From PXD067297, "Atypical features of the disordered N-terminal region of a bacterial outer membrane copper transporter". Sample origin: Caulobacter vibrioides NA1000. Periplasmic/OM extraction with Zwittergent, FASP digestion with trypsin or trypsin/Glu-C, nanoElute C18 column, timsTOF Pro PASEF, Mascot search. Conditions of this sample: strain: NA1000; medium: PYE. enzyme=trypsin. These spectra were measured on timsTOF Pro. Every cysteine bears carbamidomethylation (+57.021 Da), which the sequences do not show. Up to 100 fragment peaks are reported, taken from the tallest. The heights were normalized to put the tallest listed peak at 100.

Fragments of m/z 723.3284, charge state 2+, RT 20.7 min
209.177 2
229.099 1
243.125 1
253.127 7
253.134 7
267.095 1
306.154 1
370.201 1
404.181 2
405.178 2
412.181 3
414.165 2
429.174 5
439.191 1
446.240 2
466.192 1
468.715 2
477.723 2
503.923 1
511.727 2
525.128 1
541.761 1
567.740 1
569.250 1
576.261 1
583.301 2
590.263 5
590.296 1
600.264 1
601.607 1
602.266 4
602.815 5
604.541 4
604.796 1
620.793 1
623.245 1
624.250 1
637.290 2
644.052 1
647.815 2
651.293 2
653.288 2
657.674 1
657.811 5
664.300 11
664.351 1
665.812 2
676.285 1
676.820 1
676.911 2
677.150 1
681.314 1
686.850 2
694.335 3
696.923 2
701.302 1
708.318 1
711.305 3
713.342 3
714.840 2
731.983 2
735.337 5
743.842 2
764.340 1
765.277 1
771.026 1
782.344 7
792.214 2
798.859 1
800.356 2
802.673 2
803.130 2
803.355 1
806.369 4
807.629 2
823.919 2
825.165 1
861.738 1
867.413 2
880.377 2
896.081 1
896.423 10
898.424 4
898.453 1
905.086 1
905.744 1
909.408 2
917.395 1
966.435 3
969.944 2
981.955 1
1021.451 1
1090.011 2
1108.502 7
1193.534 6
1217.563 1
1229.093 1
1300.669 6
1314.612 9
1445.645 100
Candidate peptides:
- MPGPEQAAPQADPH 99%
Mods: none | Molecular formula: C61H92N18O21S | Precursor mass error: +1.2 ppm | Matched intensity: 48% | Protein: Copper resistance protein B (CCNA_01016, A0A0H3C699) | Taxon: Caulobacter vibrioides | Precursor neutral mass: 1444.642 Da | Termini: one end was not made by the enzyme
Marked peaks: 1445.645 = parent, 664.300 = y6, 1314.612 = y13, 253.127 = y2, 782.344 = b8, 1193.534 = b12, 735.337 = y7, 657.811 = y13 2+, 806.369 = y8, 711.305 = b7, 1217.563 = y12, 439.191 = y4, 917.395 = y9-NH3, 229.099 = b2, 764.340 = b8-H2O, 600.264 = y12-H2O 2+, 623.245 = b6-NH3